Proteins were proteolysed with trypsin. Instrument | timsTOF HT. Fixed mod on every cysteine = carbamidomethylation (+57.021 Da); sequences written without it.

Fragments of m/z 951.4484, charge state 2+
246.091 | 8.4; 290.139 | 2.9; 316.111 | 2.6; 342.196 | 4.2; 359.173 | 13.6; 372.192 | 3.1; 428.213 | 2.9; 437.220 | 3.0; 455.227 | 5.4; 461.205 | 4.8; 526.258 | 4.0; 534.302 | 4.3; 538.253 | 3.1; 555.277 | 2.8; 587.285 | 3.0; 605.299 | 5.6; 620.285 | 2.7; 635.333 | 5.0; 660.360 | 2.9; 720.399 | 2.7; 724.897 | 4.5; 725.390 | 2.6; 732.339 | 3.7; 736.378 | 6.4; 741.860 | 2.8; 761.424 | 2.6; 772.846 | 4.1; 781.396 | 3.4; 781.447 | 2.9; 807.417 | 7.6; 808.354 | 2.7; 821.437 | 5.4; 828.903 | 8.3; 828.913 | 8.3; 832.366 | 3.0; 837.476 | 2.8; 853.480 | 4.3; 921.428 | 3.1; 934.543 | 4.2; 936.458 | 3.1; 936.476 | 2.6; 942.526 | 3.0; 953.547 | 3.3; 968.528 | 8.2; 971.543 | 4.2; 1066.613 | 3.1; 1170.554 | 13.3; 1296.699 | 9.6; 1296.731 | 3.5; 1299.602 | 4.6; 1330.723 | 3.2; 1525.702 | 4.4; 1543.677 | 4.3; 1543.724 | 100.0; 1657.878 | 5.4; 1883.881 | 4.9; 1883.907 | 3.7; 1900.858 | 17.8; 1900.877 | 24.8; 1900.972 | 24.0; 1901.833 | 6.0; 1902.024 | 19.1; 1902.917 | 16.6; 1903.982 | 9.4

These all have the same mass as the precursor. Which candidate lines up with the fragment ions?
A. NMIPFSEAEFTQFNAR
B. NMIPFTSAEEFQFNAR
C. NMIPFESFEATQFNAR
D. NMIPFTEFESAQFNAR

Result: C, NMIPFESFEATQFNAR. Tally of matched b and y ions: 7 for A, 6 for B, 11 for C and 6 for D.

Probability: 99%
Fragment assignments: 635.33 y5+; 736.38 y6+; 807.42 y7+; 936.46 y8+; 1170.55 y10+; 1299.60 y11+; 1543.72 y13+; 828.90 y14++; 246.09 b2+; 359.17 b3+; 732.34 b6+; 1525.70 y13-H2O+; 461.21 PFES internal